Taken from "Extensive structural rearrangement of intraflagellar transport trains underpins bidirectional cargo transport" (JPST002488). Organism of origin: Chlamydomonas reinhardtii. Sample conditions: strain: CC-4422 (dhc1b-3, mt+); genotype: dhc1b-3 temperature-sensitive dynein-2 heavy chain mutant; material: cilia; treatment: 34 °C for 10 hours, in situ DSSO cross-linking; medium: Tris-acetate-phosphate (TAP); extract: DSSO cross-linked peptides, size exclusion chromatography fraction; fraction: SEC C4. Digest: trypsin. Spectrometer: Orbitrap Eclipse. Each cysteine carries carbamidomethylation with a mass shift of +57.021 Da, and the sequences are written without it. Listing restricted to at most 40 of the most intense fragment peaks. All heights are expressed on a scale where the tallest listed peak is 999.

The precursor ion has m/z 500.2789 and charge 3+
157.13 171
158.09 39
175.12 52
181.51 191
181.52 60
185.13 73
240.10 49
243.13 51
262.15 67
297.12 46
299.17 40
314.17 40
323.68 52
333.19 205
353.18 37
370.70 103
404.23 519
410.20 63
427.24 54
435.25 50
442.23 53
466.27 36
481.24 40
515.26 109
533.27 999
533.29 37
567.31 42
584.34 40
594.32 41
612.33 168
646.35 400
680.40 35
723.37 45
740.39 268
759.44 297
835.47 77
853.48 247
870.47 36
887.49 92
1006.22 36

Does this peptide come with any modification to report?
None.

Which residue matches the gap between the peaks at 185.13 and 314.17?
The step is 129.04; glutamate (E) has residue mass 129.04 and matches it.

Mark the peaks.
mz,ion
175.12,y1 +R
262.15,y2 +S
333.19,y3 +A
404.23,y4 +A
533.27,y5 +E
646.35,y6 +L
323.68,y6²⁺
759.44,y7 +L
887.49,y8 +Q
185.13,b2 +AL
314.17,b3 +E
442.23,b4 +Q
612.33,b6 +GI
740.39,b7 +Q
853.48,b8 +L
158.09,y1-NH3
515.26,y5-H2O
870.47,y8-NH3
435.25,y8-H2O²⁺
481.24,b5-H2O
594.32,b6-H2O
723.37,b7-NH3
835.47,b8-H2O
157.13,a2
584.34,a6
243.13,int(LE)
299.17,int(QGI)

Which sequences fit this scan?
ALEQGIQLLEAASR (prob. 99%)

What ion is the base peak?
The ion at m/z 533.27 is y5, corresponding to the last 5 residues (EAASR), charge 1+.

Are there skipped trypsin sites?
No missed cleavages.